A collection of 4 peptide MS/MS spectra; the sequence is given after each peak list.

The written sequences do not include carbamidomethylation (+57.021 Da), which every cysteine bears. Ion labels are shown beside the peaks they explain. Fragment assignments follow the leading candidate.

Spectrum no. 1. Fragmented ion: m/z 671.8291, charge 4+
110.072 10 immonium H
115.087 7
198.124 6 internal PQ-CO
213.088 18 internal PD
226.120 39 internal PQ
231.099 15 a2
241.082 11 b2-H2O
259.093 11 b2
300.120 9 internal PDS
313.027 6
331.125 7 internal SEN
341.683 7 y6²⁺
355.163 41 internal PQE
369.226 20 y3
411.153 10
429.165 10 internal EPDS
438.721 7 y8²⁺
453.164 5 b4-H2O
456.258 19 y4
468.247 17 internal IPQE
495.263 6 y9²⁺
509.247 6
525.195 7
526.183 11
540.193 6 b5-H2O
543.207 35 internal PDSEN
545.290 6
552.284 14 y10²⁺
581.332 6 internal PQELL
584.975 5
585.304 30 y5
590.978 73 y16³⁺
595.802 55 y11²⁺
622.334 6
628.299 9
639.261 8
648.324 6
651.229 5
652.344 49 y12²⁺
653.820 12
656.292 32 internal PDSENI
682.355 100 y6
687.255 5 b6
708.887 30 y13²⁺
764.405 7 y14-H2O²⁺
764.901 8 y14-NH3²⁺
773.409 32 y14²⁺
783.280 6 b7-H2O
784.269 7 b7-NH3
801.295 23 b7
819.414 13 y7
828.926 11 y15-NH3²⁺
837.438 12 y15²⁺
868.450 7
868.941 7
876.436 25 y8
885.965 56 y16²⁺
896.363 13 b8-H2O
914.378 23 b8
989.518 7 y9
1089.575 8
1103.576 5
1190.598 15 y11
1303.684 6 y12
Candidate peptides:
* EEPDSENIPQELLSNLGHPESPPR (prob. 0.99)

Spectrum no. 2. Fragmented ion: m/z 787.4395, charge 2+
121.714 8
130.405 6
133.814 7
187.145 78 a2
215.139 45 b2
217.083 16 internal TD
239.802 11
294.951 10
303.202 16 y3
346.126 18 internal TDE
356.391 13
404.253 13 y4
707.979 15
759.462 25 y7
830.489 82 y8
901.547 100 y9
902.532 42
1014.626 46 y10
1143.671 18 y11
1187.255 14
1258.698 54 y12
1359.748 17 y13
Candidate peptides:
* TLTDELAALQ[Deamidated]ITGVK (prob. 0.99)

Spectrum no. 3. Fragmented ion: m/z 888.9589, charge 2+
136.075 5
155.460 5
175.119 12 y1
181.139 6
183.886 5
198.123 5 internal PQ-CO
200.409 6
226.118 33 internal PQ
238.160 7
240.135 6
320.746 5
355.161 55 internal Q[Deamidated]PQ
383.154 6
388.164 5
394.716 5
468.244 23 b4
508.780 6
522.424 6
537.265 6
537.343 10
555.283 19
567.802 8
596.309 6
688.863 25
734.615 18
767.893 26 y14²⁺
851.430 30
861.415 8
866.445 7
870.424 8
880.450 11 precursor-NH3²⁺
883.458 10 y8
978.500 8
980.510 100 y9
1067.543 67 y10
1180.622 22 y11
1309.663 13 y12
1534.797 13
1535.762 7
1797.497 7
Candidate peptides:
* LQ[Deamidated]PQEISPPPTANLDR (prob. 0.85)

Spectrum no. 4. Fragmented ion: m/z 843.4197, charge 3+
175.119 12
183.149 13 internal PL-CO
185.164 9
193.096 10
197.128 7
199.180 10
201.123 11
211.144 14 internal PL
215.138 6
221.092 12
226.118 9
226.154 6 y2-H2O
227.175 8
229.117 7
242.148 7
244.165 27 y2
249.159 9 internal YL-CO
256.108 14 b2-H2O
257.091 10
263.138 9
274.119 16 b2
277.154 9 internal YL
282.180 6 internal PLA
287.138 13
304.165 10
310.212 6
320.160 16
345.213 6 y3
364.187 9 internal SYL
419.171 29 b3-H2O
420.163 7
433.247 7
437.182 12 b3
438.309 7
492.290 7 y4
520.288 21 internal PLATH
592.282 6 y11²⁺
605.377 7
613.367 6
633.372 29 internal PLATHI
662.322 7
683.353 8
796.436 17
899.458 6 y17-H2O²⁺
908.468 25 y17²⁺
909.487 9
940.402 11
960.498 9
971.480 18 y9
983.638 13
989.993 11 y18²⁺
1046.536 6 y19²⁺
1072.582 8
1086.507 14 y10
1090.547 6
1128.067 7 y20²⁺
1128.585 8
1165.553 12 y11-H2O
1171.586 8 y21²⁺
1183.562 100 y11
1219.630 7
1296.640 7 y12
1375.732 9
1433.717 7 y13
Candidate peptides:
* WSYLYPLATHIPN[Deamidated]SGSFTFTPK (prob. 0.99)

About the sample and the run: The sample was obtained from Homo sapiens. Digestion protease: trypsin. MS2 fragmentation method: HCD.